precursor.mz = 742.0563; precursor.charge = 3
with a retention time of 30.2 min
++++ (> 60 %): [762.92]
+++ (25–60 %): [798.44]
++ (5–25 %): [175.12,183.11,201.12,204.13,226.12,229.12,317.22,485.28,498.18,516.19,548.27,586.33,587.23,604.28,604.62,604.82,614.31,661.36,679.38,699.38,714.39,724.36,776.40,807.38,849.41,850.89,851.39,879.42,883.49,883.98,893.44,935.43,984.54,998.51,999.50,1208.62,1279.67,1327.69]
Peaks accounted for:
- 762.92: y15 2+
- 798.44: y16 2+
- 204.13: y2
- 317.22: y3
- 201.12: a2
- 229.12: b2
- 714.39: y14 2+
- 883.49: y18 2+
- 998.51: y20 2+
- 516.19: b5
- 498.18: b5-H2O
First choice: LDDDGLAPPGTRVSGEDVIIGK
P(correct): 90%
Runners-up: -
Mods: none; Elemental formula: C95H158N26O35; Theoretical neutral mass: 2223.1383 Da; Bonds covered: 8 of 21; Observed mass: 2223.147 Da; Order not fixed by the main ion series: L1-D2, P9-I19, G21-K22

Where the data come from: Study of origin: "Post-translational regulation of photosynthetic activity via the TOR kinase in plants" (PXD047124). In terms of species, the sample is from Nicotiana benthamiana. The study asks how TOR kinase regulates the chloroplast ppGpp synthase RSH3. Proteomic runs in Nicotiana benthamiana leaves test proximity labelling of proteins by TurboID-LST8 against a TurboID-YFP control (with or without co-expressed RSH3-GFP, 30 min or 2 h biotin). They also map phosphosites on immunoprecipitated RSH3 N-terminal region-GFP after TOR inhibition with AZD-8055 or a mock control. Experimental condition: material: leaf; treatment: vehicle (DMSO). enzyme=trypsin. Run on Q Exactive, fragmented with HCD.